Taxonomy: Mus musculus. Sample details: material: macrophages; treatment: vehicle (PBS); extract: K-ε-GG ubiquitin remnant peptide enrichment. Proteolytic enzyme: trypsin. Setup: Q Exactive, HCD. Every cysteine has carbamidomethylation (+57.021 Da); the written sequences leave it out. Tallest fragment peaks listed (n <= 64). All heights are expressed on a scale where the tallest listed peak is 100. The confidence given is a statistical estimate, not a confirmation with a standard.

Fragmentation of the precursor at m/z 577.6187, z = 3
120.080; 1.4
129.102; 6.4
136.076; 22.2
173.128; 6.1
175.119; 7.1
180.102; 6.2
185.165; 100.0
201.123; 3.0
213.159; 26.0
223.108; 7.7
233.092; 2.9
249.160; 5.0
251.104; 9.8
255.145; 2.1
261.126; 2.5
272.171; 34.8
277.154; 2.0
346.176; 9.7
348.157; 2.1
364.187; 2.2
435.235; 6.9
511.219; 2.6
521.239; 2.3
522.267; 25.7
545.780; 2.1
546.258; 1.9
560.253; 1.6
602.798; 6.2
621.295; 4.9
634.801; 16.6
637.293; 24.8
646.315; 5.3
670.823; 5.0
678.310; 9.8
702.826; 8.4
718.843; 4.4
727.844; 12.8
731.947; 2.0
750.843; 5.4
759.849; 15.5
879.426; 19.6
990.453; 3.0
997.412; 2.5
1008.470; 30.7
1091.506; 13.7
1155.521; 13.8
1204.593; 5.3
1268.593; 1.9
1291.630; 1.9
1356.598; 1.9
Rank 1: VIYSLM(+15.99)EK(+114.04)DSYPR
Match probability: 99%
Calculated monoisotopic mass: 1729.8345 Da | Backbone bonds with an ion: 11 of 12 | Organism: Mus musculus | Neutral mass: 1729.834 Da | Residues whose order the peaks leave open: V1-I2
Annotated peaks:
a2+ 185.17
y2+ 272.17
y7+ 1008.47
b2+ 213.16
y4+ 522.27
y5+ 637.29
Imm-Y 136.08
y6+ 879.43
y9++ 634.80
y11++ 759.85
y8+ 1155.52
y8-CH4SO+ 1091.51
y11-CH4SO++ 727.84
internal YS 251.10
y10++ 678.31
internal IYS-H2O 346.18
internal YS-CO 223.11
y1+ 175.12
y3+ 435.24
y9-CH4SO++ 602.80
internal SL-CO 173.13
y11-H2O++ 750.84
y10-CH4SO++ 646.32
y9-CH4SO+ 1204.59
internal IY-CO 249.16
internal SL 201.12
y7-H2O+ 990.45
internal YS-H2O 233.09
internal YSLM(+15.99) 511.22
internal LM(+15.99) 261.13
internal IYS 364.19
internal SLM(+15.99) 348.16
y2-NH3+ 255.15
internal IY 277.15
y10-CH4SO+ 1291.63
y9+ 1268.59